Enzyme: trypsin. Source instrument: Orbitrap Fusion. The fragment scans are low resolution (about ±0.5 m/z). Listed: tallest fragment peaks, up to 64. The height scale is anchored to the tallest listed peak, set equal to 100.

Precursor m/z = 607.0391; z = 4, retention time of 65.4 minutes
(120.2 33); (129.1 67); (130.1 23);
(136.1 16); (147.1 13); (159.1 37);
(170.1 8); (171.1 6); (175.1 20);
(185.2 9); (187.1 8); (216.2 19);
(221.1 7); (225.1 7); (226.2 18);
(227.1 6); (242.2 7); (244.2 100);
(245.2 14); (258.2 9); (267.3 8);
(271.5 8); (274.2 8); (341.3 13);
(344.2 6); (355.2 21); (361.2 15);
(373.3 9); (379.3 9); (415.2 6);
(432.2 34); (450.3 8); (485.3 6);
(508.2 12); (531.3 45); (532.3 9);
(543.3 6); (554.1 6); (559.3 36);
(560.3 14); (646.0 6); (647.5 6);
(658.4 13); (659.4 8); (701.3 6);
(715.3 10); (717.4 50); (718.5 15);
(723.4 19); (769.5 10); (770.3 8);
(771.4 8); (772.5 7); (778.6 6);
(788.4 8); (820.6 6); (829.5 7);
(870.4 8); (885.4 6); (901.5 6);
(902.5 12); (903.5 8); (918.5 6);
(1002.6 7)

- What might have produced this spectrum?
  SKYASGEFFDKYTDQVWEPK
Confidence: secure, 99%

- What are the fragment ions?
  {"244.2": "y2", "129.1": "y1-H2O", "159.1": "Imm-W", "559.3": "y4", "432.2": "y10(3+) or b4-H2O", "120.2": "Imm-F", "355.2": "y3-H2O", "723.4": "b7", "216.2": "b2", "226.2": "y2-H2O", "136.1": "Imm-Y", "361.2": "b3-H2O", "560.3": "y4+i", "658.4": "y5", "147.1": "y1", "769.5": "y12-H2O(2+) or y6-NH3", "379.3": "b3", "373.3": "y3", "187.1": "y3(2+)", "450.3": "b4", "870.4": "b8", "1002.6": "y8", "901.5": "y7", "778.6": "y12(2+)", "647.5": "y10(2+)", "820.6": "b14(2+)"}

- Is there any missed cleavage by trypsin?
  n = 2; after K2 and K11.

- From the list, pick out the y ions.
  y1, y2, y3, y4, y5, y7, y8, y10 and y12.

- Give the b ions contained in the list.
  b2, b3, b4, b7, b8 and b14.